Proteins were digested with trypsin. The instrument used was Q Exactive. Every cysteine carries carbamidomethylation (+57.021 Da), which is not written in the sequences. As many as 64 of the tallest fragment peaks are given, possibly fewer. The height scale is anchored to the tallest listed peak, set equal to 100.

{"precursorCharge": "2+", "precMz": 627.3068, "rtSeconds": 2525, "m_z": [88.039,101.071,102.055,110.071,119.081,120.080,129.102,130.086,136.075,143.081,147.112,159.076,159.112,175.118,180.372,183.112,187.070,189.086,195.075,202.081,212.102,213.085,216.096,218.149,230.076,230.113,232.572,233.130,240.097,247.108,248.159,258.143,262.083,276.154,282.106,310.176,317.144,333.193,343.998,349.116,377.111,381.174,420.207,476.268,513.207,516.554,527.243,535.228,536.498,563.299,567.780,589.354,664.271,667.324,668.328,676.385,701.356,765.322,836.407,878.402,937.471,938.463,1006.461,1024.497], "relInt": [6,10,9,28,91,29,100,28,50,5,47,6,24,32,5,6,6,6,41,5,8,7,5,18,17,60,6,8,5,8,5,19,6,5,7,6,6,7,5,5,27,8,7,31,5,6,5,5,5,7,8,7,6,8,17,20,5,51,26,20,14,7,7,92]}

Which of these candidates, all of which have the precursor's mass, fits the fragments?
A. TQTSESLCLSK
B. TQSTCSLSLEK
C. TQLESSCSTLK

Selected: B, TQSTCSLSLEK.

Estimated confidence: 0.99
What each peak is: 101.071 -> imm. Q; 102.055 -> imm. E; 129.102 -> y1-H2O; 130.086 -> y1-NH3; 147.112 -> y1; 212.102 -> b2-H2O; 213.085 -> b2-NH3; 230.113 -> b2; 258.143 -> y2-H2O; 276.154 -> y2; 317.144 -> b3; 349.116 -> internal STC; 476.268 -> y4; 567.780 -> y10-H2O++; 589.354 -> y5; 676.385 -> y6; 836.407 -> y7; 937.471 -> y8; 1024.497 -> y9
Likely interfering peptide: DNM[Oxidation]ITEDSDAK, 2+, precursor 627.76. Ions: 218.149 -> y2; 230.076 -> b2; 377.111 -> b3; 420.207 -> y4; 664.271 -> y6; 765.322 -> y7; 878.402 -> y8